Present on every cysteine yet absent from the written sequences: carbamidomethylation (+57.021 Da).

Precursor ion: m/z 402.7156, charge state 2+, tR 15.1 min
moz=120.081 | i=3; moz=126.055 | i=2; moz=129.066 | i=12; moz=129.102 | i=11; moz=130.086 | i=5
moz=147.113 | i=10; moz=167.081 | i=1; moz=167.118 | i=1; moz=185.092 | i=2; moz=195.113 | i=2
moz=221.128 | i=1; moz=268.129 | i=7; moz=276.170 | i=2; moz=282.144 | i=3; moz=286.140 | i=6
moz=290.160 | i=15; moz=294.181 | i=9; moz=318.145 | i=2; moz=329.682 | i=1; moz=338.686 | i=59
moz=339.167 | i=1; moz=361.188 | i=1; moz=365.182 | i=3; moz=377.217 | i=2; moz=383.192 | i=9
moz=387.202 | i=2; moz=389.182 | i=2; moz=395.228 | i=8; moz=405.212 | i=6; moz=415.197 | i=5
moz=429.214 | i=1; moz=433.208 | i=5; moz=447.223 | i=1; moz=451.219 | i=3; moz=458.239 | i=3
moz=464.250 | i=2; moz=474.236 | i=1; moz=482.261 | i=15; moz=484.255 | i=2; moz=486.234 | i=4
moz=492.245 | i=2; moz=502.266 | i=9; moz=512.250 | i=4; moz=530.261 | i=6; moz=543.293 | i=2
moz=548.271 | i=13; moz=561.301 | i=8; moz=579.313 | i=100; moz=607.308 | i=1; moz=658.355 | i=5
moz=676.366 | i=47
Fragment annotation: imm. F = 120.081 | b2 = 129.066 | y1-H2O = 129.102 | y1-NH3 = 130.086 | y1 = 147.113 | int. PS-H2O = 167.081 | int. PP-CO = 167.118 | int. PS = 185.092 | int. PP = 195.113 | int. PST-H2O = 268.129 | y2-H2O = 276.170 | int. PPS = 282.144 | int. PST = 286.140 | y5²⁺ = 290.160 | y2 = 294.181 | y6-H2O²⁺ = 329.682 | y6²⁺ = 338.686 | y3-H2O = 377.217 | int. PPST = 383.192 | y3 = 395.228 | int. PSTF = 433.208 | y4-H2O = 464.250 | y4 = 482.261 | int. PPSTF = 530.261 | y5-H2O = 561.301 | y5 = 579.313 | y6-H2O = 658.355 | y6 = 676.366
ID: GAPPSTFK [99%]
Precursor mass error: -1.4 ppm
Cleavages seen: 6 of 7
Measured neutral mass: 803.417 Da
Stretches of unproven order: G1-A2

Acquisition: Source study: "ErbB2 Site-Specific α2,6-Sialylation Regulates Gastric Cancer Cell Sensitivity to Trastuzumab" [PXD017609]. Sample origin: Homo sapiens. The study maps site-specific N-glycosylation of the ErbB2 receptor in gastric cancer cells and asks how ST6Gal1-mediated alpha2,6-sialylation affects trastuzumab sensitivity. ErbB2 was immunoprecipitated from NCI-N87 wild-type and three CRISPR ST6GAL1 knockout clones (two biological replicates), gel-purified and analysed by glycoproteomics. Recorded for this sample: material: ErbB2 immunoprecipitate, gel band. Cleavage enzyme: trypsin. Spectra from Orbitrap Fusion, fragmentation method HCD.